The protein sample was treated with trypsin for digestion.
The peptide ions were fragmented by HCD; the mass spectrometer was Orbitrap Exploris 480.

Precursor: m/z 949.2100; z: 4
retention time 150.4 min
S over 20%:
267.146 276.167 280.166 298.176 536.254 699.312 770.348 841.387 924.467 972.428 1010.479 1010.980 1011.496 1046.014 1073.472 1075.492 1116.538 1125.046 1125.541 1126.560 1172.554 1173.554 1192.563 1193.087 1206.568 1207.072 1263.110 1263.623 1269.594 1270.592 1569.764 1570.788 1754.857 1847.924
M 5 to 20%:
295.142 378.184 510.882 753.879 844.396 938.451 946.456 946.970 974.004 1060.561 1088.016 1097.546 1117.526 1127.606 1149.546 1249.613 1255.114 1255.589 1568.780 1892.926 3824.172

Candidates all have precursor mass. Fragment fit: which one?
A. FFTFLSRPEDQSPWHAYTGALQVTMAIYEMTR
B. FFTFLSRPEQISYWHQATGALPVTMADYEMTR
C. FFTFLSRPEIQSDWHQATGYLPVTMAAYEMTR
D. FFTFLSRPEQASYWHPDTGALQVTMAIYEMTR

FFTFLSRPEIQSDWHQATGYLPVTMAAYEMTR, choice C. The counts of b and y ions that match are 9 for A, 6 for B, 20 for C and 6 for D.

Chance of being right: 99%
Peak identities: 1207.072 = b20++ 13C | 841.387 = y7+ | 1073.472 = y9+ | 770.348 = y6+ | 699.312 = y5+ | 1010.980 = b16++ 13C | 1125.541 = b19++ 13C | 972.428 = y8+ | 1263.110 = b21++ | 280.166 = internal PVT-H2O | 1270.592 = y11+ 13C | 1569.764 = y27++ | 1206.568 = b20++ | 1011.496 = y18-H2O++ | 276.167 = y2+ | 1125.046 = b19++ | 1269.594 = y11+ | 298.176 = internal PVT | 1010.479 = b16++ | 1046.014 = b17++ | 1173.554 = b30+++ | 1116.538 = b19-NH3++ | 267.146 = a2+ | 536.254 = y4+ | 1172.554 = y10+ | 1754.857 = b14+ | 1088.016 = b18-NH3++ | 1568.780 = b13+ | 295.142 = b2+ | 946.456 = b15++ | 378.184 = b3-H2O+